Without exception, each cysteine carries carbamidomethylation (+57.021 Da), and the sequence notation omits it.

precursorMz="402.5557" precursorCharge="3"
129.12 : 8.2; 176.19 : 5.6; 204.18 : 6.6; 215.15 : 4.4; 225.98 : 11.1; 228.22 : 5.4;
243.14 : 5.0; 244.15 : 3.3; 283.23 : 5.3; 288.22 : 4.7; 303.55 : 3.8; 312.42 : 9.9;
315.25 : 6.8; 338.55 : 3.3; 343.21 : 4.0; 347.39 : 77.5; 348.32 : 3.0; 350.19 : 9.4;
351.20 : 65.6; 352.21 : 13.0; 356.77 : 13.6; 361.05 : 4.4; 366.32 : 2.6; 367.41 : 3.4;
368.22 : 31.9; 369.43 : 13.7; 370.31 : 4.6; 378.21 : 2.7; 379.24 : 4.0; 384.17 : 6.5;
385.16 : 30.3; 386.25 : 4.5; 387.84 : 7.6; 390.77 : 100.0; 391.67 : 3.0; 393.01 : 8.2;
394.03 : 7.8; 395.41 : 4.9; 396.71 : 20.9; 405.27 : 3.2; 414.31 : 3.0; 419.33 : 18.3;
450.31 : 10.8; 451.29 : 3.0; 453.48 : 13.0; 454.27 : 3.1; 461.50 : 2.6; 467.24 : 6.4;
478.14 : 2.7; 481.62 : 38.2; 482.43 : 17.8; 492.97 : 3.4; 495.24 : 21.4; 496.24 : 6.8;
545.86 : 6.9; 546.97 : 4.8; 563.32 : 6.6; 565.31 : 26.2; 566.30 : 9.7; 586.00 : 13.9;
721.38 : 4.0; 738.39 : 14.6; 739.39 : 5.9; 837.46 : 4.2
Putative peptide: ENGLVKDVFGK
Chance of being right: 99%
Other candidates: nothing close
Chemical formula: C54H88N14O17 | Calculated mass: 1204.6452 Da | Share of listed intensity explained: 44% | Bond coverage: 8 of 10 | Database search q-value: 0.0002 | Precursor neutral mass: 1204.645 Da | Order not fixed by the main ion series: E1-N2, G10-K11
Identified fragments: y2 +GK (204.18), y3 +F (351.20), y4 +V (450.31), y5 +D (565.31), y6++ +K (347.39), y8++ +LV (453.48), y9++ +G (481.62), b4 (414.31), y1-H2O (129.12), b5-H2O (495.24), b6-H2O++ (312.42), b7-H2O (738.39), b8-H2O++ (419.33), y3 M+1 (352.21), y4 M+1 (451.29), b5-H2O M+1 (496.24), y5 M+1 (566.30)

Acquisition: In terms of species, the sample is from Chlamydomonas reinhardtii. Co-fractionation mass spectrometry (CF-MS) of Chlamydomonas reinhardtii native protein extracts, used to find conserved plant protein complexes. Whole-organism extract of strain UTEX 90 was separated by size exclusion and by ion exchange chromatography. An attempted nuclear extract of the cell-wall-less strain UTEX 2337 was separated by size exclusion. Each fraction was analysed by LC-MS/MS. Conditions of this sample: run type: fraction series; strain: UTEX 2337 (cell wall-less); material: whole cells; extract: nuclear extract (CelLytic PN kit); method: size exclusion fractionation (BioSep-SEC-s4000), Orbitrap Fusion; fraction: 27. The digestion used trypsin. MS2 resolution: low (0.5 m/z tolerance).